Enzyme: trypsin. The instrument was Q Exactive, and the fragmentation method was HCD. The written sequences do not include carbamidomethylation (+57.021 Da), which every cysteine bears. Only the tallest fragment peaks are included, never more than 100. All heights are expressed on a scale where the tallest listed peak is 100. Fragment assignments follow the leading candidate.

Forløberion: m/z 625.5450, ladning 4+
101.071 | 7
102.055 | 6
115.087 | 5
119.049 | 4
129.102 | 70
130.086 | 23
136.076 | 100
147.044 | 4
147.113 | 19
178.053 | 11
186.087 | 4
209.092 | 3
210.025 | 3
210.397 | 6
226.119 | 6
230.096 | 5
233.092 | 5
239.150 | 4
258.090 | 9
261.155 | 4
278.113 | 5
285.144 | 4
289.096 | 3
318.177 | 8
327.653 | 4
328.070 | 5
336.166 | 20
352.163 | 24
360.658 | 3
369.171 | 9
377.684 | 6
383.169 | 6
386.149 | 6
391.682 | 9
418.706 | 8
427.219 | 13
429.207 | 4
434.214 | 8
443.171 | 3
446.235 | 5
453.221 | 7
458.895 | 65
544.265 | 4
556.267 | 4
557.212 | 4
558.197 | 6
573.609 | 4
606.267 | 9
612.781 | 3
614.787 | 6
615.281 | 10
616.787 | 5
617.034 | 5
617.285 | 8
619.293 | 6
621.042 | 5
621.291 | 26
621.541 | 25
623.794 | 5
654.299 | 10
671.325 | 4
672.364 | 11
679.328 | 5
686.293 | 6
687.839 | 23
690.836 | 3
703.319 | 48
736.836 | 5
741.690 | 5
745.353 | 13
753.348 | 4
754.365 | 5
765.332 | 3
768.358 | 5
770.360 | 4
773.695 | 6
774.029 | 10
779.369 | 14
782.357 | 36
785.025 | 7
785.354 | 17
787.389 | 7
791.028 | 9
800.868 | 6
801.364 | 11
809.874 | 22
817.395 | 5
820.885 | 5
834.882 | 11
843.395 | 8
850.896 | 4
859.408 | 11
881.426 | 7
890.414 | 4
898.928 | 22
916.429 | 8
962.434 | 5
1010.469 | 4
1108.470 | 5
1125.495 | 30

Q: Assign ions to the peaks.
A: y1 = 147.113 | y2 = 261.155 | y3 = 318.177 | y4 = 446.235 | y5 = 606.267 | y6 = 703.319 | y6++ = 352.163 | y11++ = 687.839 | y11+++ = 458.895 | y12++ = 745.353 | y13++ = 809.874 | y14++ = 859.408 | y18++++ = 556.267 | y19+++ = 779.369 | b2 = 278.113 | b3 = 434.214 | b5 = 654.299 | b5++ = 327.653 | b6 = 782.357 | b6++ = 391.682 | b7 = 881.426 | b8 = 1010.469 | b9 = 1125.495 | b10++ = 612.781 | b11++ = 690.836 | b13++ = 834.882 | b14++ = 898.928 | b19+++ = 785.025 | y1-H2O = 129.102 | y1-NH3 = 130.086 | y4-NH3 = 429.207 | y6-NH3 = 686.293 | y11-NH3++ = 679.328 | y12-NH3++ = 736.836 | y13-H2O++ = 800.868 | y13-NH3++ = 801.364 | y14-NH3++ = 850.896 | b6-NH3 = 765.332 | b6-NH3++ = 383.169 | b9-NH3 = 1108.470 | b14-NH3++ = 890.414 | a6 = 754.365 | p-H2O++++ = 621.042 | p-NH3++++ = 621.291 | internal GQ = 186.087 | internal PC-CO = 230.096 | internal PC = 258.090 | internal CQ = 289.096 | internal PCQ = 386.149 | internal PCQG = 443.171 | internal VRCQ = 544.265 | internal PCQGN = 557.212 | immonium Q = 101.071 | immonium E = 102.055 | immonium Y = 136.076 | p-NH3++++ M+1 = 621.541 | b19+++ M+1 = 785.354

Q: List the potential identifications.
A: YNRYGQVEDVRCQKPCQGNK 99%